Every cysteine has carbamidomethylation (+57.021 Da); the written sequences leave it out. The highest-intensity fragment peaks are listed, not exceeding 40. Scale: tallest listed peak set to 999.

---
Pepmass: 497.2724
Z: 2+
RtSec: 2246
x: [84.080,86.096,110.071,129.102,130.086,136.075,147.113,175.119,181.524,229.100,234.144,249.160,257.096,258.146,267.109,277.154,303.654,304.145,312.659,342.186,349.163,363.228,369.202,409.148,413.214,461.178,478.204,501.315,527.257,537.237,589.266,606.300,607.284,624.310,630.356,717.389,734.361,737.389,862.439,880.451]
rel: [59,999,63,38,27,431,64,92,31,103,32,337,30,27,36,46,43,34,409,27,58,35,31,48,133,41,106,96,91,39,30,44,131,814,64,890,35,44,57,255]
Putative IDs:
1) LYSENLVR	very strong
Mods: none
Precursor error: +1.2 ppm
Share of listed intensity explained: 55%
Protein: Sel1 repeat-containing protein (TGME49_254490, S8F782)
Protein positions: 571-578
Organism: Toxoplasma gondii
Precursor neutral mass: 992.530 Da
Peak identities: y1 = 175.12, y4 = 501.32, y5 = 630.36, y6 = 717.39, y7 = 880.45, b2 = 277.15, y7-H2O = 862.44, b5-H2O = 589.27, a2 = 249.16, L/I immonium = 86.10, Y immonium = 136.08

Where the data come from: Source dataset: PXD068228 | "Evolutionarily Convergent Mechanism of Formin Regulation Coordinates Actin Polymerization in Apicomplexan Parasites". The sample is from Toxoplasma gondii ME49. The sample: strain: ME49; extract: in-gel tryptic digest. Peptides were produced with trypsin as the protease. Data were collected on Orbitrap Eclipse.